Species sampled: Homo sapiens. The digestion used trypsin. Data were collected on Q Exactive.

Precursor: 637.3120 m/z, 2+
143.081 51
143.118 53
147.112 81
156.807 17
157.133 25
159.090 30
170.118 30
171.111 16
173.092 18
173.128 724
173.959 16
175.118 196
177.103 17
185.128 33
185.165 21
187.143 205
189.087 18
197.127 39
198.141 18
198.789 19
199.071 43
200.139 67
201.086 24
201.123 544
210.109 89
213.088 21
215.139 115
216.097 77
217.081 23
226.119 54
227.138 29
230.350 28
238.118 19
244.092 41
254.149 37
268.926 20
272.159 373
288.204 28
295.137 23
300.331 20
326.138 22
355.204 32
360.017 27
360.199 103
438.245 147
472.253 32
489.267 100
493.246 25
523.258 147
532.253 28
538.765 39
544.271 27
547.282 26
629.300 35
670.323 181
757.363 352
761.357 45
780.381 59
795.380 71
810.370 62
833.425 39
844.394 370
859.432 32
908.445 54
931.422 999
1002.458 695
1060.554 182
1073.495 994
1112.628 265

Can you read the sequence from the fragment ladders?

With m/z 637.3120 and charge 2+, the precursor has a neutral mass of 1272.609 Da.

The y-ion series, read from the C-terminus, with a start of 19.018 (water plus a proton):
y1 175.118: +156.100 = R
y3 360.199: +185.081 = a gap that could be A + N, or G + Q
y4 523.258: +163.059 = Y
y5 670.323: +147.065 = F
y6 757.363: +87.040 = S
y7 844.394: +87.031 = S
y8 931.422: +87.028 = S
y9 1002.458: +71.036 = A
y10 1073.495: +71.037 = A
How far from the last y ion to MH+? 200.12 = a gap that could be L/I + S, or T + V

Reading the b ions from the N-terminus, with a proton (1.007) as the start:
b2 201.123: +200.116 = a gap that could be L/I + S, or T + V
b3 272.159: +71.036 = A

These steps get as far as [gap 200.116]AASSSFY[gap 185.081]R, leaving the gaps open.

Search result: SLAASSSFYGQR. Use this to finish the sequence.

The gap of 200.116 is SL, calculated 200.116.
The gap of 185.081 is GQ, calculated 185.080.
Whole peptide: calculated 1272.610 Da, measured 1272.609.

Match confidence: confident, 99%
Interpreted peaks: 931.422 is y8 | 1073.495 is y10 | 173.128 is a2 | 1002.458 is y9 | 201.123 is b2 | 272.159 is b3 | 844.394 is y7 | 757.363 is y6 | 175.118 is y1 | 670.323 is y5 | 523.258 is y4 | 360.199 is y3 | 143.081 is AA internal | 254.149 is b3-H2O | 185.128 is LA internal | 157.133 is LA-CO internal